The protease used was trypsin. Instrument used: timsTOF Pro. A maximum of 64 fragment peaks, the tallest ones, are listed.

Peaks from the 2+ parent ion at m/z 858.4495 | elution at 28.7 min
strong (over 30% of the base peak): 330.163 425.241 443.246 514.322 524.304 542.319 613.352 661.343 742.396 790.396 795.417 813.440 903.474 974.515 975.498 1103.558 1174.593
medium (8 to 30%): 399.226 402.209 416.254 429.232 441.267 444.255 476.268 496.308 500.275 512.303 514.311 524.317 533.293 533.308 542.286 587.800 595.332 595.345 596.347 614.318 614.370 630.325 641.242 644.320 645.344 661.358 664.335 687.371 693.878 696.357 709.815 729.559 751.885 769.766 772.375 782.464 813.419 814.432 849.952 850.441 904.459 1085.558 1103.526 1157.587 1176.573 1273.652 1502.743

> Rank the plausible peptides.
1) TLDLVAEALEQGETVK, probability 0.99

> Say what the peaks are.
  476.268 y4
  533.293 y5
  661.358 y6
  790.396 y7
  903.474 y8
  974.515 y9
  1103.558 y10
  1174.593 y11
  587.800 y11++
  1273.652 y12
  693.878 y13++
  330.163 b3
  443.246 b4
  542.319 b5
  613.352 b6
  742.396 b7
  813.440 b8
  644.320 y6-NH3
  772.375 y7-H2O
  1085.558 y10-H2O
  1157.587 y11-NH3
  425.241 b4-H2O
  524.304 b5-H2O
  595.345 b6-H2O
  795.417 b8-H2O
  514.322 a5
  849.952 precursor-NH3++
  399.226 internal DLVA
  441.267 internal LDLV

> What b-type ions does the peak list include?
b3, b4, b5, b6, b7 and b8.

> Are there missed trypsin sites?
Count: 0.